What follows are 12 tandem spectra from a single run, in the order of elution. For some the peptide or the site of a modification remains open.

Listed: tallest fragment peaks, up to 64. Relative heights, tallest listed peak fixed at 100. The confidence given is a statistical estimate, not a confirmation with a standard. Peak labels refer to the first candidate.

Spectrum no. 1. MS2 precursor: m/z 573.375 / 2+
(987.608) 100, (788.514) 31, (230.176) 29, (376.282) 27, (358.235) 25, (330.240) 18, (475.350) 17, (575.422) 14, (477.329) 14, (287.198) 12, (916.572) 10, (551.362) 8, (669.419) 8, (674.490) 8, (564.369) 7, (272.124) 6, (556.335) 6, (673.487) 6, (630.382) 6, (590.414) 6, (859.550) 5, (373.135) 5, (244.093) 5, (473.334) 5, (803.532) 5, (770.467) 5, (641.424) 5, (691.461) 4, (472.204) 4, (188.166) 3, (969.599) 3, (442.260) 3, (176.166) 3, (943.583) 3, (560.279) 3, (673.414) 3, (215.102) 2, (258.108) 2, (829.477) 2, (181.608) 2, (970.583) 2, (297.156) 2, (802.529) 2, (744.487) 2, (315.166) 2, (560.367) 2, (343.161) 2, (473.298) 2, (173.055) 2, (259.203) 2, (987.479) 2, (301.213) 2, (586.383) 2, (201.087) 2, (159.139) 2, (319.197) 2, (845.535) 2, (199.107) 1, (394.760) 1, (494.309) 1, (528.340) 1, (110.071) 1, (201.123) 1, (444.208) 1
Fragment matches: y1 +K[+229.1629] (376.282); y2 +T (477.329); y3 +I (590.414); y4 +T (691.461); y5 +P (788.514); y5^2 (394.760); y6 +A (859.550); b1 +[+229.1629]-G (287.198); b2 +A (358.235); b4 +PT (556.335); b5 +I (669.419); b6 +T (770.467); a1 (259.203); a2 (330.240); a4 (528.340); a5 (641.424); precursor-H2O^2 (564.369)
Top candidate: [+229.1629]-GAPTITK[+229.1629] - firm
Bond coverage: 6 of 6
Stretches of unproven order: none

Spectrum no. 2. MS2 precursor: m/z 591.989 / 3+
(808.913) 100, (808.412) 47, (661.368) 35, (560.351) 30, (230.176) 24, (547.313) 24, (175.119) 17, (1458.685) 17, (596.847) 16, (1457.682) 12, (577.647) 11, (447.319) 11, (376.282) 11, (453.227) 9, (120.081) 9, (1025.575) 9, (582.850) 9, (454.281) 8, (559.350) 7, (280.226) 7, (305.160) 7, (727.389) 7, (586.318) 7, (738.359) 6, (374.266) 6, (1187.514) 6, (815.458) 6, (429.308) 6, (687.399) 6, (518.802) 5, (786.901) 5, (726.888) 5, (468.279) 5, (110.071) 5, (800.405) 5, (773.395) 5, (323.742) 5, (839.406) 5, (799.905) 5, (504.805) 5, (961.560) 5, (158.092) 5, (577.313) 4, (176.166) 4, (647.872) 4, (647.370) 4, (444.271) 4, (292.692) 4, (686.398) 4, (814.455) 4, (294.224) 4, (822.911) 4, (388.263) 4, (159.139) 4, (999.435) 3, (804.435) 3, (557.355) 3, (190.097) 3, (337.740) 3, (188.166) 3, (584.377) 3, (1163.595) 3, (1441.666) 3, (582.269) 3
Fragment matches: y1 +R (175.119); y3 +MF (453.227); y4 +E (582.269); y6 +GV (738.359); y7 +T (839.406); y8 +C[+57.0215] (999.435); y10 +ST (1187.514); b2^2 +[+229.1629]-K[+229.1629]S (337.740); b3^2 +T (388.263); b4^2 +C[+57.0215] (468.279); b5^2 +T (518.802); b6^2 +G (547.313); b7^2 +V (596.847); b8^2 +E (661.368); b9^2 +M (726.888); b10^2 +F (800.405); y1-NH3 (158.092); y2-NH3 (305.160); precursor-NH3^3 (586.318); immonium F (120.081); b9^2+i (727.389)
Top candidate: [+229.1629]-K[+229.1629]STC[+57.0215]TGVEMFR - firm
Bond coverage: 10 of 10
Stretches of unproven order: none

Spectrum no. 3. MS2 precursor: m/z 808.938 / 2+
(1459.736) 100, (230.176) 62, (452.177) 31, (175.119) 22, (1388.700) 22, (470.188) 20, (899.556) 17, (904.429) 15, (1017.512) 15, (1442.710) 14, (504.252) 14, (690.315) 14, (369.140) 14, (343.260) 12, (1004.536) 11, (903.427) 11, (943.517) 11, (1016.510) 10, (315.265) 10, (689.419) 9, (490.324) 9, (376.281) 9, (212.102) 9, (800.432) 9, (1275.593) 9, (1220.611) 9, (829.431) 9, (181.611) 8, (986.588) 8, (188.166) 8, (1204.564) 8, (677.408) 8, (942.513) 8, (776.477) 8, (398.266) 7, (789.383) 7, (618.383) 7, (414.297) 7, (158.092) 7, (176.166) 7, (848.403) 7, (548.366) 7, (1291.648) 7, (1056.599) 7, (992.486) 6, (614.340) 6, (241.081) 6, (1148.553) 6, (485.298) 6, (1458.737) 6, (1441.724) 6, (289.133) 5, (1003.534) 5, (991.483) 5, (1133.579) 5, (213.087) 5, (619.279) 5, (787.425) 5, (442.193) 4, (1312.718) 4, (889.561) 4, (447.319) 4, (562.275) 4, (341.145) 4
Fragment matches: y1 +R (175.119); y6 (562.275); y11 (1003.534); b2 +[+229.1629]-PA (398.266); b3 +S (485.298); b4 +E (614.340); b7 +GTG (829.431); b8 +I (942.513); y1-NH3 (158.092); y2-NH3 (289.133); precursor-NH3^2 (800.432)
Top candidate: [+229.1629]-PASEGTGIIAGGAMR - good
Bond coverage: 7 of 14
Stretches of unproven order: P1-A2, G5-G7, A10-M14

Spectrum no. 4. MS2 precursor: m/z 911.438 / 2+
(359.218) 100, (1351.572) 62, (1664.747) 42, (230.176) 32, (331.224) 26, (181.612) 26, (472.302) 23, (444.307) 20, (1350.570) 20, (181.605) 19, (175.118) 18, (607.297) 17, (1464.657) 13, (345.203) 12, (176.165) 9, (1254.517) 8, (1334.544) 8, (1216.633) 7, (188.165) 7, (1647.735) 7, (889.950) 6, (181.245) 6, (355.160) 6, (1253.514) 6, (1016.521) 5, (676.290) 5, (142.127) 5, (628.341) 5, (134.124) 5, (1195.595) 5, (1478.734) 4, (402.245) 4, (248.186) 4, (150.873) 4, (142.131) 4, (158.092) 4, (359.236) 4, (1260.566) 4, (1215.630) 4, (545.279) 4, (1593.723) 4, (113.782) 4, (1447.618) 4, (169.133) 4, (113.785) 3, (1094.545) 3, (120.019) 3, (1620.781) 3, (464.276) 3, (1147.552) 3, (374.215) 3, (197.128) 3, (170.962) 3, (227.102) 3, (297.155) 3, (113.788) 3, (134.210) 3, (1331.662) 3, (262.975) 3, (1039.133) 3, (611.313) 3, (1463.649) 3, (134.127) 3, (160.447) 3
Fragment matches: y1 +R (175.118); y3 +QA (374.215); y5 +GN (545.279); y11 (1253.514); y12 +P (1350.570); y13 +I (1463.649); b1 +[+229.1629]-E (359.218); b2 +I (472.302); b13 (1647.735); y1-NH3 (158.092); a1 (331.224); a2 (444.307); y11+i (1254.517)
Top candidate: [+229.1629]-EIPGC[+57.0215]SLC[+57.0215]MGNQAR - fair

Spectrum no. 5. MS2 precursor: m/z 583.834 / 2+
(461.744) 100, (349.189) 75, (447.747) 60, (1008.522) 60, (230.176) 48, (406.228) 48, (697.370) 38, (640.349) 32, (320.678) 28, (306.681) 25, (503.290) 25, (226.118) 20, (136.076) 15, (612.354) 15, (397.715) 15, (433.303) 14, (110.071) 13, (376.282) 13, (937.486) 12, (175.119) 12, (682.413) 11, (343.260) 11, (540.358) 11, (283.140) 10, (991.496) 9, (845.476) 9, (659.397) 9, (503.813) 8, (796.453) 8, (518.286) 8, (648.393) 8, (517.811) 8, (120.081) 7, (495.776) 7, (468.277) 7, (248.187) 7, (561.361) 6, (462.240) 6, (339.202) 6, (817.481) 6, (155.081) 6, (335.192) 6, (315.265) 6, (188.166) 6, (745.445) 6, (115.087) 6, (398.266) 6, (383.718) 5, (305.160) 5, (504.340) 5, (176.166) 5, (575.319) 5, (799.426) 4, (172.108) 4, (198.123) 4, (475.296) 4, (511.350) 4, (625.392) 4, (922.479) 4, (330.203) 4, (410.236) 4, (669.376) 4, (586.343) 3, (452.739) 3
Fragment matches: y1 +R (175.119); b2 +[+229.1629]-PA (398.266); b3 +L (511.350); b4 +N (625.392); b5 +G (682.413); b6 +Y (845.476); y2-NH3 (305.160); a6 (817.481); precursor-NH3^2 (575.319); immonium F (120.081); immonium Y (136.076)
Top candidate: [+229.1629]-PALNGYFR - fair

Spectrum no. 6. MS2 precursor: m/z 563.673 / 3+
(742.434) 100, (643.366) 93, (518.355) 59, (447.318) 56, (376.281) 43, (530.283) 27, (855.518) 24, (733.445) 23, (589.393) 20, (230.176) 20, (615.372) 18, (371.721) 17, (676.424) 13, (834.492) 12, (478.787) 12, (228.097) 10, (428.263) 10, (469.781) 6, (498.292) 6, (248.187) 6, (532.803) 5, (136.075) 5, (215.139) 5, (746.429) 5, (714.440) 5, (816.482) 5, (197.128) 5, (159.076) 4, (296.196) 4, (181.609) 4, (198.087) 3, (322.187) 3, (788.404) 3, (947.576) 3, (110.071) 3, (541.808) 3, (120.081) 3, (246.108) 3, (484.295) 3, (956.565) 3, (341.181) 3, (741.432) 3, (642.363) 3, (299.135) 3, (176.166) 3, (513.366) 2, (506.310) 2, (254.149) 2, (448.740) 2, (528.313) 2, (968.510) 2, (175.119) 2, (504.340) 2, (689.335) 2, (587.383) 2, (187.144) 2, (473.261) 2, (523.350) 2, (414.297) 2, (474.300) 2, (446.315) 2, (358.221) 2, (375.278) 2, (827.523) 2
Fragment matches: y1 +K[+229.1629] (376.281); y2 +A (447.318); y3 +A (518.355); y4 +A (589.393); y5 +S (676.424); y6 +G (733.445); y7 +T (834.492); y8 +L (947.576); y8^2 (474.300); b3 +[+229.1629]-S[+27.9949]AG (473.261); b4 +G (530.283); b5 +I (643.366); b6 +V (742.434); b7 +L (855.518); b8 +T (956.565); y6-H2O^2 (358.221); y7-H2O (816.482); a5 (615.372); a6 (714.440); a7 (827.523); internal TG (159.076); internal LT-CO (187.144); internal LT-H2O (197.128); internal LT (215.139); internal TGS-H2O (228.097); internal TGS (246.108)
Top candidate: [+229.1629]-S[+27.9949]AGGIVLTGSAAAK[+229.1629] - good
Bond coverage: 11 of 13
Stretches of unproven order: S1-G3

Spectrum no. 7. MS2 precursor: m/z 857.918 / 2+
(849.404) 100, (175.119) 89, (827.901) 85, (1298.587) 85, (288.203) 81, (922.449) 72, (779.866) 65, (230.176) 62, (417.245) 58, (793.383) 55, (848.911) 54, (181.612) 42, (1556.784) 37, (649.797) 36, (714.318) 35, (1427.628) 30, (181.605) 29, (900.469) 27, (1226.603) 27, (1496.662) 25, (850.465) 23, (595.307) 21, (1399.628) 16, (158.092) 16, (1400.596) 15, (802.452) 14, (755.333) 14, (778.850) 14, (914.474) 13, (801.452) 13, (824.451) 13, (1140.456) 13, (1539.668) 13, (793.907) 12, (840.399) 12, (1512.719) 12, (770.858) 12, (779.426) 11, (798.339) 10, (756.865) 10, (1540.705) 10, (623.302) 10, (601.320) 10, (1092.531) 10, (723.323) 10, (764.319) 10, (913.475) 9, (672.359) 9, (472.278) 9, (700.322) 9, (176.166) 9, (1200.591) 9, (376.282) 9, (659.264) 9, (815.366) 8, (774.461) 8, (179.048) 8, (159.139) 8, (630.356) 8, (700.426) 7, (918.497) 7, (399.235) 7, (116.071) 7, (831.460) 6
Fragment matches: y1 +R (175.119); y2 +L (288.203); y3 +E (417.245); y6 +FND (793.383); y9 +AID (1092.531); b3 +[+229.1629]-GAN (472.278); b4 +E[+21.9819] (623.302); b7 +AID (922.449); b10 +FND (1298.587); b11 +E (1427.628); b12 +L (1540.705); y1-NH3 (158.092); y3-H2O (399.235); a11 (1399.628); a12 (1512.719); precursor-H2O^2 (848.911); precursor-NH3^2 (849.404)
Top candidate: [+229.1629]-GANEAIDFNDELR plus a sodium ion in place of a proton (+21.982 Da), site not determined - good

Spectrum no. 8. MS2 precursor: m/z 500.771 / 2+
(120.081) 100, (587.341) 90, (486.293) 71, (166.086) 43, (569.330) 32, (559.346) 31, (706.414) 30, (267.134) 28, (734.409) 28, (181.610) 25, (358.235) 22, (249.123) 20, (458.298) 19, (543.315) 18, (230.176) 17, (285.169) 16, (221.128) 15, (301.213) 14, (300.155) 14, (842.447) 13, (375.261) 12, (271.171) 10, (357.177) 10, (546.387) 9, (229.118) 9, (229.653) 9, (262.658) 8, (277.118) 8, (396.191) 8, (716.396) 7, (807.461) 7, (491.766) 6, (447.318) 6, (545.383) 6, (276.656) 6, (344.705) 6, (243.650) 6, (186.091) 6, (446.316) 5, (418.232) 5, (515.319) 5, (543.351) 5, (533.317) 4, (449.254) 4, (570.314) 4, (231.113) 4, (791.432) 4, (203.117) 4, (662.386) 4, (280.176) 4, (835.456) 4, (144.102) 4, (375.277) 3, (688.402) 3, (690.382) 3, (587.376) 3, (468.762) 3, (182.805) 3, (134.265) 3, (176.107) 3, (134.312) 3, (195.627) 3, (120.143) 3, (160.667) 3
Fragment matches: y1 +F (166.086); y2 +T (267.134); b1 +[+229.1629]-A (301.213); b2 +G (358.235); b3 +Q (486.293); b4 +T (587.341); b5 +F (734.409); b6 +T (835.456); y2-H2O (249.123); y3-H2O (396.191); b4-H2O (569.330); b4-NH3 (570.314); b5-H2O (716.396); a3 (458.298); a4 (559.346); a5 (706.414); a6 (807.461); precursor-H2O^2 (491.766); internal GQ (186.091); immonium F (120.081)
Top candidate: [+229.1629]-AGQTFTF - firm
Bond coverage: 6 of 6
Stretches of unproven order: none

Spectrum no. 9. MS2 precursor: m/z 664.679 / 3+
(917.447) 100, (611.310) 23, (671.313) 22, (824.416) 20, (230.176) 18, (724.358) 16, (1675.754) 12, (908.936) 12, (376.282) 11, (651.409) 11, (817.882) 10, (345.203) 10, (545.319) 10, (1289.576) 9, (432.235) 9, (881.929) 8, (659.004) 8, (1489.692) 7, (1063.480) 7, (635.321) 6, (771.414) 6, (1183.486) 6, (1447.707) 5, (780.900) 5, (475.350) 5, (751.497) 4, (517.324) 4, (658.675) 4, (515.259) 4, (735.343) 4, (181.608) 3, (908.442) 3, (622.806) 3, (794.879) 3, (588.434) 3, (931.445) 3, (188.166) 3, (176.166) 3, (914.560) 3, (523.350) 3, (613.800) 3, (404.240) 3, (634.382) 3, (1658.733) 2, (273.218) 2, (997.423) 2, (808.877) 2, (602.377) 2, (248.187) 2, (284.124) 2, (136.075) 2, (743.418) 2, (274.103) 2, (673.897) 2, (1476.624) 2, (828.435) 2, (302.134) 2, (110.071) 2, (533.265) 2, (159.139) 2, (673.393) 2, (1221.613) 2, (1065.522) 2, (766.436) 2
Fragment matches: y1 +K[+229.1629] (376.282); y2 +F (523.350); y3 +Q (651.409); y6 +YND[+21.9819] (1065.522); y6^2 (533.265); y8 +GV (1221.613); y8^2 (611.310); y10 +PE (1447.707); y10^2 (724.358); y11^2 +L (780.900); y12^2 +S (824.416); b1 +[+229.1629]-D (345.203); b2 +S (432.235); b3 +L (545.319); b5 +PE (771.414); b6 +G (828.435); y3-NH3 (634.382); a2 (404.240); a3 (517.324); a5 (743.418); precursor-H2O^3 (658.675); precursor-NH3^3 (659.004); internal PEG (284.124); immonium Y (136.075)
Top candidate: [+229.1629]-DSLPEGVYNDQFK[+229.1629] + a sodium ion in place of a proton (+21.982 Da) (site open) - good

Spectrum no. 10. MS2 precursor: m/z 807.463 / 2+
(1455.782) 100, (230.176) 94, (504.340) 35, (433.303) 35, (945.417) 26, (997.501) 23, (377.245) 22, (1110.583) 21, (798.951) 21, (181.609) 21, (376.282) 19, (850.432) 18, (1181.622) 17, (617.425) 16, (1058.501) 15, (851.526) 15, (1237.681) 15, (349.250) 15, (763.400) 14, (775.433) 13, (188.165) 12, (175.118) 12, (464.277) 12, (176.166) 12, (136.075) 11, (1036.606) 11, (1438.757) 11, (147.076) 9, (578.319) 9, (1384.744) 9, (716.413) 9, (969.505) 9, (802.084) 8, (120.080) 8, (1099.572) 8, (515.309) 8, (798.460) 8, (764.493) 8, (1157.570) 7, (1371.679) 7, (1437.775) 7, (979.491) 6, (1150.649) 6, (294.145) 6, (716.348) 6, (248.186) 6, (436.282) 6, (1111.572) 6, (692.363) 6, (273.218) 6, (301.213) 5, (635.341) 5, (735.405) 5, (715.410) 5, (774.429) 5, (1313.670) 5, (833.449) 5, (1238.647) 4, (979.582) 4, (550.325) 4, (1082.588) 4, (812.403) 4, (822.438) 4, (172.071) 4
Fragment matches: y1 +K[+229.1629] (376.282); y2 +G (433.303); y3 +A (504.340); y4 +I (617.425); y5 +F (764.493); y6 +S (851.526); y8 +GA (979.582); y9 +G (1036.606); y10 +N (1150.649); y11 +S (1237.681); b1 +[+229.1629]-F (377.245); b2 +S (464.277); b3 +N (578.319); b4 +G (635.341); b5 +G (692.363); b6 +A (763.400); b7 +S (850.432); b8 +F (997.501); b9 +I (1110.583); b10 +A (1181.622); b11 +G (1238.647); b8-H2O (979.491); a1 (349.250); a2 (436.282); a3 (550.325); a6 (735.405); a7 (822.438); a8 (969.505); a9 (1082.588); precursor-H2O^2 (798.460); precursor-NH3^2 (798.951); immonium F (120.080)
Top candidate: [+229.1629]-FSNGGASFIAGK[+229.1629] - firm
Bond coverage: 11 of 11
Stretches of unproven order: none

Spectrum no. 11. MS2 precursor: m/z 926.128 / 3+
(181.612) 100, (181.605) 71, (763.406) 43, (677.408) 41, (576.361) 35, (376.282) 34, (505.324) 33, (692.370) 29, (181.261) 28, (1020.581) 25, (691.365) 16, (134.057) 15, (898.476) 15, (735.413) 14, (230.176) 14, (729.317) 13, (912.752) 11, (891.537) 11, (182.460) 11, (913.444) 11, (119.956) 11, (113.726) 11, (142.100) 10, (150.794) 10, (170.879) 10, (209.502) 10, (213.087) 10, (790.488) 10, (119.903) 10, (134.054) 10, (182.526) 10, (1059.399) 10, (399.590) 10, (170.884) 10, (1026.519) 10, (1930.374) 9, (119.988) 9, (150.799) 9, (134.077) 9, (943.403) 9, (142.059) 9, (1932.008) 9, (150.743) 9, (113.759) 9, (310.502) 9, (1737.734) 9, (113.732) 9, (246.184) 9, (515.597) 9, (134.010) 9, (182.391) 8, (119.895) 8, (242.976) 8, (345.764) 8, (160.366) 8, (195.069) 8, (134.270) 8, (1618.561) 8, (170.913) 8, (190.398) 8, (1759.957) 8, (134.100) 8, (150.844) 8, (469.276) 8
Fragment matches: y1 +K[+229.1629] (376.282); y2 +E (505.324); y3 +A (576.361); y4 +T (677.408); y5 +L (790.488); y6 +T (891.537); y7 +E (1020.581); b6 (729.317); b8 +LA (913.444); b9 +L (1026.519); b17^2 (943.403)
Top candidate: FVDEHTLALDC[+57.0215]PDGSVETLTAEK[+229.1629] - good
Bond coverage: 10 of 22
Stretches of unproven order: F1-T6, L7-A8, D10-V16

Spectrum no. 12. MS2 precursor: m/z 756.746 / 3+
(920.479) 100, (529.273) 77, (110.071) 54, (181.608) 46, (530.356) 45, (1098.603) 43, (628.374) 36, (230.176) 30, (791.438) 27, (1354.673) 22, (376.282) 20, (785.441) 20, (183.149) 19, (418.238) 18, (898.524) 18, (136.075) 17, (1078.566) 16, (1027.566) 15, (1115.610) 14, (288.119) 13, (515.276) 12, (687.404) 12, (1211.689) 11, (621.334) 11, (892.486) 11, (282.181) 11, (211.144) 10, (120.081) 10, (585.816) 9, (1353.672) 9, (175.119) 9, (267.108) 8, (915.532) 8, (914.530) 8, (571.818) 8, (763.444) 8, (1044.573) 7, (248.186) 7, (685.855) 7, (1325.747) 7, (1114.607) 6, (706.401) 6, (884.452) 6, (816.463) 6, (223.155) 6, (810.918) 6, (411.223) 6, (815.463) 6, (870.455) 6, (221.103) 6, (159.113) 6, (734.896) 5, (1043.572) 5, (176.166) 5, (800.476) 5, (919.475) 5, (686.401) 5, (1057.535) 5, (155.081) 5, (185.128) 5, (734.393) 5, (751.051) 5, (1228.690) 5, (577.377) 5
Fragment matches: y1 +K[+229.1629] (376.282); y3 +PG (530.356); y6 +N[-17.0265]GT (785.441); y7 +L (898.524); y8 +E (1027.566); y9 +A (1098.603); y10 +I (1211.689); b2 +[+229.1629]-GM (418.238); b4 +PL (628.374); b5 +Y (791.438); b6 +E (920.479); b7 +H (1057.535); b7^2 (529.273); b8^2 +I (585.816); b9^2 +A (621.334); b10^2 +E (685.855); a5 (763.444); a6 (892.486); internal PG (155.081); internal PL-CO (183.149); internal IA (185.128); internal PL (211.144); internal EH (267.108); immonium H (110.071); immonium Y (136.075)
Top candidate: [+229.1629]-GMPLYEHIAELN[-17.0265]GTPGK[+229.1629] - fair

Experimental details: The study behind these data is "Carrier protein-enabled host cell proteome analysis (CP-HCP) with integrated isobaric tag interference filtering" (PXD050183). The specimen is from Escherichia coli. Conditions of this sample: strain: DH5-alpha; material: cell lysate digest; medium: LB broth. The digesting enzyme was trypsin. Precursors were fragmented using HCD; instrument: Orbitrap Fusion.